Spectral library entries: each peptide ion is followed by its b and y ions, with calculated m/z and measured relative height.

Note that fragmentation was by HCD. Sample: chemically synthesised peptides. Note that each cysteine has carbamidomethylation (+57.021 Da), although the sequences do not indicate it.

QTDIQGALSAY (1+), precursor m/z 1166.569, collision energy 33
914.458=71 "b9"
827.426=89 "b8"
714.342=428 "b7"
709.352=71 "y7"
643.305=196 "b6"
586.283=589 "b5"
458.225=749 "b4"
453.234=71 "y4"
345.140=999 "b3"
340.150=125 "y3"
253.118=71 "y2"
230.114=482 "b2"
182.081=143 "y1"

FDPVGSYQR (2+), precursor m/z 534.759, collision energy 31
921.442=30 "y8"
806.416=360 "y7"
709.363=200 "y6"
610.294=719 "y5"
553.273=50 "y4"
466.241=30 "y3"
461.225=30 "y8^2+"
459.224=10 "b4"
403.711=999 "y7^2+"
360.155=30 "b3"
263.103=110 "b2"
175.119=50 "y1"

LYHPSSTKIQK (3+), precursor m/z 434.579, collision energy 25
888.515=240 "y8"
791.462=80 "y7"
786.378=10 "b7"
704.430=40 "y6"
685.330=10 "b6"
617.398=20 "y5"
594.822=290 "y10^2+"
578.311=20 "b10^2+"
516.350=40 "y4"
513.291=999 "y9^2+"
444.761=829 "y8^2+"
414.214=270 "b3"
396.235=20 "y7^2+"
388.255=70 "y3"
309.203=20 "y5^2+"
277.155=120 "b2"
275.171=30 "y2"
258.679=10 "y4^2+"
147.113=60 "y1"

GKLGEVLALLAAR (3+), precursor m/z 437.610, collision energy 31
881.545=140 "b9"
768.461=340 "b8"
727.482=60 "y7"
697.424=200 "b7"
614.398=559 "y6"
584.340=390 "b6"
543.361=559 "y5"
485.272=100 "b5"
430.277=999 "y4"
317.193=789 "y3"
299.208=40 "b3"
272.184=30 "y5^2+"
246.156=130 "y2"
215.642=50 "y4^2+"
186.124=100 "b2"
175.119=210 "y1"

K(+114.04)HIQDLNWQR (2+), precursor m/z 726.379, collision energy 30
1209.612=90 "y9"
1149.580=80 "b8"
1072.553=999 "y8"
963.501=60 "b7"
959.469=749 "y7"
849.458=60 "b6"
831.411=240 "y6"
736.374=100 "b5"
716.384=260 "y5"
621.347=70 "b4"
605.310=529 "y9^2+"
603.300=110 "y4"
493.288=320 "b3"
489.257=120 "y3"
380.204=729 "b2"
303.178=90 "y2"
175.119=110 "y1"

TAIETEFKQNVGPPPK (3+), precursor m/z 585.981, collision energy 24
964.557=10 "y9"
836.462=30 "y8"
827.944=110 "y15^2+"
792.425=999 "y14^2+"
735.883=629 "y13^2+"
708.404=30 "y7"
671.362=410 "y12^2+"
631.325=20 "b11^2+"
620.838=60 "y11^2+"
594.361=20 "y6"
581.791=30 "b10^2+"
556.317=90 "y10^2+"
495.293=110 "y5"
482.782=20 "y9^2+"
438.271=40 "y4"
415.219=40 "b4"
341.218=20 "y3"
286.176=80 "b3"
244.166=10 "y2"
173.092=280 "b2"
147.113=10 "y1"

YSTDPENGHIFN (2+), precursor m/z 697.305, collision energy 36
1230.539=127 "y11"
1042.459=79 "y9"
1001.396=111 "b9"
927.432=999 "y8"
830.379=95 "y7"
701.337=190 "y6"
631.278=174 "b11^2+"
587.294=174 "y5"
530.272=206 "y4"
467.177=95 "b4"
464.220=206 "y8^2+"
280.129=333 "y2"
251.103=856 "b2"
133.061=333 "y1"

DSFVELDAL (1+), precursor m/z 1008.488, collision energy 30
877.394=40 "b8"
806.357=54 "b7"
691.330=81 "b6"
578.246=486 "b5"
449.203=661 "b4"
350.135=999 "b3"
318.166=54 "y3"
203.139=81 "y2"
203.066=40 "b2"

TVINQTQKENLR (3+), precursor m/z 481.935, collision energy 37
1130.591=190 "y9"
1016.548=350 "y8"
888.490=999 "y7"
787.442=689 "y6"
671.875=30 "y11^2+"
659.383=809 "y5"
622.341=330 "y10^2+"
565.799=659 "y9^2+"
531.289=819 "y4"
508.778=140 "y8^2+"
444.749=160 "y7^2+"
402.246=490 "y3"
394.225=30 "y6^2+"
330.195=30 "y5^2+"
314.207=10 "b3"
288.203=130 "y2"
201.123=569 "b2"
175.119=390 "y1"

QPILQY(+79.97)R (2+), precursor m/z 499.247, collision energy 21
869.428=10 "y6"
772.375=240 "y5"
659.291=869 "y4"
546.207=999 "y3"
452.287=60 "b4"
418.149=629 "y2"
386.691=360 "y5^2+"
339.203=20 "b3"
330.149=170 "y4^2+"
175.119=60 "y1"

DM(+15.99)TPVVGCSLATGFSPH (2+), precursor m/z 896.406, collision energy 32
1428.694=170 "y14"
1232.573=470 "y12"
1133.504=969 "y11"
1076.483=180 "y10"
916.452=190 "y9"
829.420=110 "y8"
765.375=70 "y15^2+"
716.336=370 "y7"
714.851=380 "y14^2+"
659.307=80 "b6"
645.299=360 "y6"
560.238=130 "b5"
544.251=300 "y5"
487.230=100 "y4"
364.117=589 "b3"
340.162=340 "y3"
263.070=999 "b2"
253.130=779 "y2"
156.077=659 "y1"